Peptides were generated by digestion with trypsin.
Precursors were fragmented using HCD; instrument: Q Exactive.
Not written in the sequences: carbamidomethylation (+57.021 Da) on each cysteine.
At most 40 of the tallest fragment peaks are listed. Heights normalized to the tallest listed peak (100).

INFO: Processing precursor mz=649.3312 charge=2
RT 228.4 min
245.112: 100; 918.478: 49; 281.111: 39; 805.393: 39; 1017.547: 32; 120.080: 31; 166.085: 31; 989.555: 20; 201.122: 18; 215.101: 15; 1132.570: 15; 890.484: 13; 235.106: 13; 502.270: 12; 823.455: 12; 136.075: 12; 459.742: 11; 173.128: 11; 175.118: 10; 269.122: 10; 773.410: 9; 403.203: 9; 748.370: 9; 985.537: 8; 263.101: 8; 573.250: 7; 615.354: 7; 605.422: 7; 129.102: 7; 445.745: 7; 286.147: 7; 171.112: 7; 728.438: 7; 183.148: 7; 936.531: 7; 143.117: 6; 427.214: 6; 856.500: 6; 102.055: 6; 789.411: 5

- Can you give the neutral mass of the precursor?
  Multiplying (m/z − 1.00728) by 2 gives a neutral mass of 1296.648 Da.

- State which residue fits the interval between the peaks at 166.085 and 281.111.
  A residue mass of 115.027, that of aspartate (D), matches the observed gap of 115.026.

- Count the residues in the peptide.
  Number of residues: 11.

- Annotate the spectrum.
  166.085: y1, 281.111: y2, 286.147: b2, 748.370: b6, 805.393: b7, 403.203: b7++, 918.478: b8, 459.742: b8++, 1017.547: b9, 1132.570: b10, 263.101: y2-H2O, 269.122: b2-NH3, 102.055: a1, 890.484: a8, 989.555: a9, 143.117: internal GL-CO, 171.112: internal GL, 215.101: internal VD, 120.080: imm. F

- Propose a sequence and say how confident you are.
  ERPFFAGLVDF, almost certain, 99%

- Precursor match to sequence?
  The calculated m/z equals 649.3324; accordingly, the error equals -1.9 ppm.

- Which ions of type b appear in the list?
  b2, b6, b7, b8, b9 and b10.

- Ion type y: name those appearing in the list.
  y1 and y2.

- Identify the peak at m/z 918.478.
  m/z 918.478 represents b8, namely the first 8 residues (ERPFFAGL), charge 1+.